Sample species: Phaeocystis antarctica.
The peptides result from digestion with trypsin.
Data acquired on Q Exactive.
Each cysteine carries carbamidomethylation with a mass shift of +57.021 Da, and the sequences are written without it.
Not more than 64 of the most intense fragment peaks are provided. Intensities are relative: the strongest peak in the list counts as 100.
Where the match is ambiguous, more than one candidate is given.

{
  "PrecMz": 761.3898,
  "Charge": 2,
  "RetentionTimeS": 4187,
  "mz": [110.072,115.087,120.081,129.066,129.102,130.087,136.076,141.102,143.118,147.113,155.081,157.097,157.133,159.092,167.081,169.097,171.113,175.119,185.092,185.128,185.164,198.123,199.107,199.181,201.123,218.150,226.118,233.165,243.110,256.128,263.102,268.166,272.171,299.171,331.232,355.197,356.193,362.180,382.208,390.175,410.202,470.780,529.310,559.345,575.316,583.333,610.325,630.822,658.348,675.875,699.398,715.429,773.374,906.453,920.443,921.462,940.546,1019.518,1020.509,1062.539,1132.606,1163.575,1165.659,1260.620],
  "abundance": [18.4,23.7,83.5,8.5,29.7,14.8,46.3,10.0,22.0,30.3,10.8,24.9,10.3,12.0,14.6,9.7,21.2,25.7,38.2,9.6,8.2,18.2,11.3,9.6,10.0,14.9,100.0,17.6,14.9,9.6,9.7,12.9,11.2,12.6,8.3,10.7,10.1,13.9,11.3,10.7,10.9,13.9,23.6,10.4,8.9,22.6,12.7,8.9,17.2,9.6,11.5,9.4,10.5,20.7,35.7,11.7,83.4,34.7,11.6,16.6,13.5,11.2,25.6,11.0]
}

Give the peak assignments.
immonium F (120.081); y1 (175.119); GGGA internal (243.110); GGAL internal (299.171); PGVT internal (355.197); a5 (362.180); b5 (390.175); y5 (529.310); y12^2 (630.822); y6 (658.348); y7 (773.374); y8 (920.443); y9 (1019.518); y10 (1132.606)

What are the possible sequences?
FGGGALVFDEPGVTR
Conf.: near certain
Other candidates: none

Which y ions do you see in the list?
y1, y5, y6, y7, y8, y9, y10 and y12.

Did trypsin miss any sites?
No missed sites.

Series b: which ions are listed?
b5.